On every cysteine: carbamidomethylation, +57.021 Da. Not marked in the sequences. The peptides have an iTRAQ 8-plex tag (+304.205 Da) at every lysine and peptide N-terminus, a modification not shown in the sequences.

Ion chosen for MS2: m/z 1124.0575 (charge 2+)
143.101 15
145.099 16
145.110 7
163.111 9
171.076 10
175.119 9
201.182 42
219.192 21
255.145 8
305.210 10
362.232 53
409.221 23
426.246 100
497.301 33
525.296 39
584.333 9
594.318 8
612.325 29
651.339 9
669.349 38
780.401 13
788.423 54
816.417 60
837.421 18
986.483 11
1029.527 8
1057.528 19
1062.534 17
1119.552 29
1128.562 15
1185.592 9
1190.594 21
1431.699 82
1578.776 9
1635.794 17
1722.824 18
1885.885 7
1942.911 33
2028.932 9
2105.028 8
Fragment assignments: 171.076 (internal P[Oxidation]G), 175.119 (y1), 255.145 (y2-NH3), 305.210 (tag ion), 362.232 (b1), 409.221 (y4-NH3), 426.246 (y4), 497.301 (a2), 525.296 (b2), 584.333 (a3), 594.318 (b3-H2O), 612.325 (b3), 651.339 (b4-H2O), 669.349 (b4), 780.401 (y8), 788.423 (a5), 816.417 (b5), 837.421 (y9), 986.483 (b7), 1029.527 (a8), 1057.528 (b8), 1062.534 (y11), 1119.552 (y12), 1128.562 (b9), 1185.592 (b10), 1190.594 (y13), 1431.699 (y16), 1578.776 (y17), 1635.794 (b15), 1722.824 (y19), 1885.885 (y20)
Putative peptide: GYSGFP[Oxidation]GAAGPQGPAGEPGPR (75%) / something else (25%)
Measured neutral mass: 2246.100 Da

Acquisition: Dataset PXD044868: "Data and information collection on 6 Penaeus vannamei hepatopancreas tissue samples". Derived from Penaeus vannamei. Experimental condition: material: hepatopancreas; treatment: white spot syndrome virus infection; time: 12 h post infection. Enzyme used for proteolysis: trypsin. The instrument used was Q Exactive HF.